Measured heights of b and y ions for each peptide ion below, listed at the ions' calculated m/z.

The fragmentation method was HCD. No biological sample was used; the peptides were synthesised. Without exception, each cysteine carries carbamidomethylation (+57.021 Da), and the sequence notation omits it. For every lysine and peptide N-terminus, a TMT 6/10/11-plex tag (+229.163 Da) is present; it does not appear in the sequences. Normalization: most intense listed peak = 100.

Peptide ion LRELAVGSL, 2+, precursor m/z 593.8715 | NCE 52
132.102:100 = y1
219.134:49 = y2
276.155:2 = y3
343.254:55 = b1
371.245:44 = b4(2+)
406.763:22 = b5(2+)
484.808:4 = b7(2+)
499.355:22 = b2
628.398:27 = b3
741.482:20 = b4
812.519:15 = b5

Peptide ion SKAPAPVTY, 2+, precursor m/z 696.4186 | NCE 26
182.081:2 = y1
283.129:11 = y2
317.202:1 = b1
421.779:2 = b4(2+)
457.297:45 = b5(2+)
479.250:16 = y4
505.824:10 = b6(2+)
555.358:100 = b7(2+)
605.882:76 = b8(2+)
647.340:6 = y6
718.377:2 = y7
745.497:11 = b3
913.587:26 = b5
1075.635:2 = y8
1109.708:6 = b7

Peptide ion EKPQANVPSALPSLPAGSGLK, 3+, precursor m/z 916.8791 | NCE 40
358.739:5 = b2(2+)
359.213:5 = b1
376.276:21 = y1
429.766:4 = y7(2+)
471.295:13 = b4(2+)
489.360:6 = y2
506.813:17 = b5(2+)
546.381:11 = y3
563.835:100 = b6(2+)
613.369:41 = b7(2+)
633.413:7 = y4
661.895:2 = b8(2+)
690.435:16 = y5
705.411:11 = b9(2+)
716.471:13 = b2
740.930:4 = b10(2+)
761.472:9 = y6
797.472:1 = b11(2+)
858.525:33 = y7
941.582:4 = b4
971.609:3 = y8
1012.619:3 = b5
1058.641:2 = y9
1126.662:14 = b6
1155.693:7 = y10
1225.730:5 = b7

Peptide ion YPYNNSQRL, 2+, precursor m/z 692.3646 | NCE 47
132.102:2 = y1
288.203:9 = y2
393.234:100 = b1
416.262:7 = y3
490.286:11 = b2
503.294:6 = y4
617.337:6 = y5
653.350:22 = b3
731.379:8 = y6
767.393:18 = b4
881.435:5 = b5
894.443:6 = y7
968.468:2 = b6
991.496:18 = y8

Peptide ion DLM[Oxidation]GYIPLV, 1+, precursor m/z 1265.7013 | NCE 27
328.223:3 = y3
345.197:3 = b1
458.281:4 = b2
605.317:7 = b3
662.338:5 = b4
825.401:39 = b5
938.485:100 = b6
1035.538:1 = b7
1148.622:10 = b8

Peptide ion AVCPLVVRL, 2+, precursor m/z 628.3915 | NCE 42
132.102:1 = y1
288.203:9 = y2
301.207:60 = b1
387.271:6 = y3
400.276:42 = b2
486.340:5 = y4
560.306:100 = b3
562.844:5 = b8(2+)
599.424:2 = y5
657.359:6 = b4
696.477:16 = y6
770.443:44 = b5
856.507:10 = y7
869.512:17 = b6
955.576:10 = y8
968.580:6 = b7

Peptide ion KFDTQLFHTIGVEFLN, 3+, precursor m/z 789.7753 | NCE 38
133.061:27 = y1
246.145:16 = y2
425.265:37 = b3(2+)
539.818:30 = b5(2+)
596.361:79 = b6(2+)
669.895:100 = b7(2+)
738.424:35 = b8(2+)
788.948:31 = b9(2+)
845.490:8 = b10(2+)
849.523:6 = b3
874.001:25 = b11(2+)
988.056:12 = b13(2+)
1191.714:10 = b6
1338.782:16 = b7

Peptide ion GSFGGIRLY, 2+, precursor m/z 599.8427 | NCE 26
182.081:10 = y1
287.192:6 = b1
295.165:16 = y2
374.224:6 = b2
452.764:100 = b7(2+)
509.306:44 = b8(2+)
521.292:10 = b3
578.314:14 = b4
635.335:26 = b5
678.393:6 = y6
748.419:20 = b6
825.462:8 = y7
912.494:8 = y8